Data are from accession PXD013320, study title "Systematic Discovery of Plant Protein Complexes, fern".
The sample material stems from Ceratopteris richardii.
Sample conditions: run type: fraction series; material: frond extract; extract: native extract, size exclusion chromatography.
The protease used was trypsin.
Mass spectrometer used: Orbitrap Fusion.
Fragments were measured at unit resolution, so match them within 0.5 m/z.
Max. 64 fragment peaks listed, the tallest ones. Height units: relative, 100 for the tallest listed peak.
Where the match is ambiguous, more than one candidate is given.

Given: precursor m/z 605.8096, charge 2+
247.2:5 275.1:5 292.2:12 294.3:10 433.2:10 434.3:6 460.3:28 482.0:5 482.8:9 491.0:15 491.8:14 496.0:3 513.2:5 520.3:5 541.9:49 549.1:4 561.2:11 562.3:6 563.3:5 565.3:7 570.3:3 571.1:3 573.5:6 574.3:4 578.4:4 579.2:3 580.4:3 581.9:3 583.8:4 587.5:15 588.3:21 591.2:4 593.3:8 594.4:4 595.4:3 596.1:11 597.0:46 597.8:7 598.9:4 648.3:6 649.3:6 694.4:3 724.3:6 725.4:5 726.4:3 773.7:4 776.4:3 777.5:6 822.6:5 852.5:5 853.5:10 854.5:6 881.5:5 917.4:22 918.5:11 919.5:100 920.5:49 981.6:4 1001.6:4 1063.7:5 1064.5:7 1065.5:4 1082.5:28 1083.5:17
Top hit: KYPQEAAEFK [high, 99%]
Modifications: none; Elemental formula: C56H83N13O17; Precursor mass error: +1.4 ppm; Share of listed intensity explained: 56%; Species: Ceratopteris richardii; Measured neutral mass: 1209.605 Da
Fragment ions: 294.3: y2; 565.3: y5; 694.4: y6; 919.5: y8; 460.3: y8^2; 1082.5: y9; 541.9: y9^2; 292.2: b2; 917.4: b8; 275.1: b2-NH3; 597.0: precursor-H2O^2; 918.5: b8 M+1; 920.5: y8 M+1; 1083.5: y9 M+1